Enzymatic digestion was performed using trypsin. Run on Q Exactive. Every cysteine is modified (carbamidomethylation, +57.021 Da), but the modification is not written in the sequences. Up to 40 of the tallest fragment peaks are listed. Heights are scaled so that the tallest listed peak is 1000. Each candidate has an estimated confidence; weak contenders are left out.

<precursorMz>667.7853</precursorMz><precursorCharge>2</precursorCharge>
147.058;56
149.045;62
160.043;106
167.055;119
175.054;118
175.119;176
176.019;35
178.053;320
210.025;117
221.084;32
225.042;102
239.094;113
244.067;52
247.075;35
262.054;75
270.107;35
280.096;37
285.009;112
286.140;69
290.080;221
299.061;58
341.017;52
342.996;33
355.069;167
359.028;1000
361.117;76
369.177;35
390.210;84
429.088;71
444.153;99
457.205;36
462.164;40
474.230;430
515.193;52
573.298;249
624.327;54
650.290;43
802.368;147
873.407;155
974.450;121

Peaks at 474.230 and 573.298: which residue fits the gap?
The spacing of 99.068 matches valine (V), whose residue mass is 99.068.

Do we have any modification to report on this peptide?
Yes. Modification entry: carbamylation on the N-terminus.

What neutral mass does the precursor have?
The m/z less the proton mass (1.00728), all multiplied by 2, is 1333.556 Da.

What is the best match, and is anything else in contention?
[Carbamyl]-MDATANDVPSDR
Assignment confidence: 0.90

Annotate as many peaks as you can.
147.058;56 [a1]
149.045;62 [?]
160.043;106 [?]
167.055;119 [?]
175.054;118 [b1]
175.119;176 [y1]
176.019;35 [?]
178.053;320 [?]
210.025;117 [?]
221.084;32 [?]
225.042;102 [?]
239.094;113 [?]
244.067;52 [?]
247.075;35 [?]
262.054;75 [?]
270.107;35 [?]
280.096;37 [?]
285.009;112 [?]
286.140;69 [?]
290.080;221 [b2]
299.061;58 [?]
341.017;52 [?]
342.996;33 [?]
355.069;167 [?]
359.028;1000 [?]
361.117;76 [b3]
369.177;35 [?]
390.210;84 [?]
429.088;71 [?]
444.153;99 [b4-H2O]
457.205;36 [y4-NH3]
462.164;40 [b4]
474.230;430 [y4]
515.193;52 [b5-H2O]
573.298;249 [y5]
624.327;54 [?]
650.290;43 [?]
802.368;147 [y7]
873.407;155 [y8]
974.450;121 [y9]

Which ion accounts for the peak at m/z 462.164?
m/z 462.164 is assigned as b4, that is, the first 4 residues (MDAT), charge 1+.

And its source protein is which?
Protein disulfide-isomerase A4 (PDIA4, P13667), residues 583 to 594.

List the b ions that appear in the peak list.
b1, b2, b3 and b4.

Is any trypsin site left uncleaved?
No.